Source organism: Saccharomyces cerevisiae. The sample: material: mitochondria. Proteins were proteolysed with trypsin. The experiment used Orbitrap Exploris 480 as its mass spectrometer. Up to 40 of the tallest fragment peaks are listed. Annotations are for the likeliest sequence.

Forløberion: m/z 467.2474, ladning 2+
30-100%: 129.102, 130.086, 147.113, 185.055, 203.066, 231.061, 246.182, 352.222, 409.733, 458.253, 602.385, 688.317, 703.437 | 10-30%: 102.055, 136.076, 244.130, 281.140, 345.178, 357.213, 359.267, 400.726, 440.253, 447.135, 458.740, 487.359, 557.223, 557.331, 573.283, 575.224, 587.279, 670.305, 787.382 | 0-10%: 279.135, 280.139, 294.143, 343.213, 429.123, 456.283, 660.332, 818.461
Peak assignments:
- y(1)-H2O+, 129.102
- y(1)-NH3+, 130.086
- y(1)+, 147.113
- a(2)+, 203.066
- b(2)+, 231.061
- int DK, 244.130
- y(2)+, 246.182
- y(6)-H2O++, 343.213
- int TDK, 345.178
- y(6)++, 352.222
- int DKL, 357.213
- y(3)+, 359.267
- y(7)-H2O++, 400.726
- y(7)++, 409.733
- b(4)-H2O+, 429.123
- b(4)+, 447.135
- int DKLV, 456.283
- precursor-NH3++, 458.740
- y(4)+, 487.359
- b(5)-H2O+, 557.223
- b(5)+, 575.224
- y(5)+, 602.385
- b(6)-H2O+, 670.305
- b(6)+, 688.317
- y(6)+, 703.437
- b(7)+, 787.382
- y(7)+, 818.461
Peptide candidates:
1. DDTDKLVK (confidence 0.99)
Mods: none
Molecular formula: C39H68N10O16
Monoisotopic mass: 932.4815 Da
Error: -1.3 ppm
Matched intensity: 79%
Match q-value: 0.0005
From protein: Mitochondrial 15S rRNA processing factor CCM1 (CCM1, P48237)
Neutral mass: 932.480 Da
Specificity: one end was not made by the enzyme